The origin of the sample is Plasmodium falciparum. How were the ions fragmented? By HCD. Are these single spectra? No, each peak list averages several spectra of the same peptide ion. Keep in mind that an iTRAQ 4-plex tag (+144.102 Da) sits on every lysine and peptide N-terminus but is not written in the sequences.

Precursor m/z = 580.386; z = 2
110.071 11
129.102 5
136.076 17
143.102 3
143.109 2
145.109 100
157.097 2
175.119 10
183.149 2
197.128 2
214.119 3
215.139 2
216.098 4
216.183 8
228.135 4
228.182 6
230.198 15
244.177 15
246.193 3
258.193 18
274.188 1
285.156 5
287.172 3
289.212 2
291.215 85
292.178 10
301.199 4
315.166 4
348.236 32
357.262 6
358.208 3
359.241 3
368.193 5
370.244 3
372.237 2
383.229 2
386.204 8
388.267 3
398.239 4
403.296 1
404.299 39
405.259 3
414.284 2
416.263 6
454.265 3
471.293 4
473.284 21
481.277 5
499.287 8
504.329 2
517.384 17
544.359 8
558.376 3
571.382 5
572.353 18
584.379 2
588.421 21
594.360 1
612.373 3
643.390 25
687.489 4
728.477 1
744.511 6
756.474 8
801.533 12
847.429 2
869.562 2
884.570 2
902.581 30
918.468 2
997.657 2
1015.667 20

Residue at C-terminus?
K = lysine.

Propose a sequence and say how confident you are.
ITGGVALIK
ID confidence: 0.99
Other possibilities: none

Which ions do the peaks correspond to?
mz,ion
145.109,whole tag
291.215,y1
404.299,y2
902.581,y8
643.390,b6
473.284,b4
588.421,y4
258.193,b1
572.353,b5
517.384,y3
230.198,a1
801.533,y7
756.474,b7
544.359,a5
416.263,b3
744.511,y6
285.156,internal-GGVA
571.382,precursor-H2O^2
129.102,internal-GV-CO
315.166,internal-TGGV
228.135,internal-GVA
216.098,internal-TGG
687.489,y5
359.241,b2
214.119,internal-GGV
388.267,a3
869.562,b8
157.097,internal-GV
884.570,y8-H2O
274.188,y1-NH3
728.477,a7

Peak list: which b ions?
b1, b2, b3, b4, b5, b6, b7 and b8.

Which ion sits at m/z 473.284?
m/z 473.284 is assigned as b4, that is, the first 4 residues (ITGG), charge 1+.